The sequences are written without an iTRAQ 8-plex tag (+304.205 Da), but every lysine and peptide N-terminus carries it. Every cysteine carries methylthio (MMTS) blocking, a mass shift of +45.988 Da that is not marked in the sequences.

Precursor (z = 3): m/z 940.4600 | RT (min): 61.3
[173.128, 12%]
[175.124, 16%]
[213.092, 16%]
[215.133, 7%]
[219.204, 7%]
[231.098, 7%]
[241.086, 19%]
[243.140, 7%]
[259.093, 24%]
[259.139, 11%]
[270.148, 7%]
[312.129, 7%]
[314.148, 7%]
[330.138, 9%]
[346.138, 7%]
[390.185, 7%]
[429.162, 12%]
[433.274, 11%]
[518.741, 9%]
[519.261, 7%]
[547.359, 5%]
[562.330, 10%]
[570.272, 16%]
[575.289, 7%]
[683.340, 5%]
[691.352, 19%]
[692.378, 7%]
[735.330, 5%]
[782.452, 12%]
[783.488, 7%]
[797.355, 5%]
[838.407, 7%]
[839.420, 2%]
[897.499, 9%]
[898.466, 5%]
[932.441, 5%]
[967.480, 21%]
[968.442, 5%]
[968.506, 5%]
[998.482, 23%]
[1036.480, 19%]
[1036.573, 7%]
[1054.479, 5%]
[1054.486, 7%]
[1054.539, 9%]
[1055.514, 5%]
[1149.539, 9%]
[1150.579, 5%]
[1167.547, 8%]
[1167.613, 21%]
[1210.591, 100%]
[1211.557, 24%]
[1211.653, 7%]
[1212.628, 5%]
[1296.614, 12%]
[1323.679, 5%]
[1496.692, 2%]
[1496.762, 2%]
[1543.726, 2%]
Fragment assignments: {"y4": 570.272, "y8": 998.482, "y10": 1210.591, "y11": 1323.679, "b1": 433.274, "b3": 691.352, "b5": 967.480, "b6": 1054.486, "b8": 1296.614, "b10": 1496.692, "y2-NH3": 259.139, "y3-NH3": 390.185, "b6-H2O": 1036.480, "b7-NH3": 1150.579, "internal EE-CO": 231.098, "internal EE": 259.093, "internal PDTD": 429.162}
Peptide matches:
- QEEFESIEEALPDTDVLYMTR: 0.90
Modifications: only the fixed ones | Elemental formula: C116[13C]7H191N28[15N]O44S | Calculated monoisotopic mass: 2818.3526 Da | Backbone bonds with an ion: 9 of 20 | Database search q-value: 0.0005 | Source protein: Multifunctional protein CAD (CAD, P27708) | Species: Homo sapiens | Residues the ladder does not order: F4-E5, I7-E8, E9-A10, P12-D13, T14-L17, Y18-R21

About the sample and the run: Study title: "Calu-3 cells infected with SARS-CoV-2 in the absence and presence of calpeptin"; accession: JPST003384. Sample species: Homo sapiens. Conditions of this sample: strain: Calu-3; material: cells. Proteins were proteolysed with trypsin. Note that the instrument was TripleTOF 5600.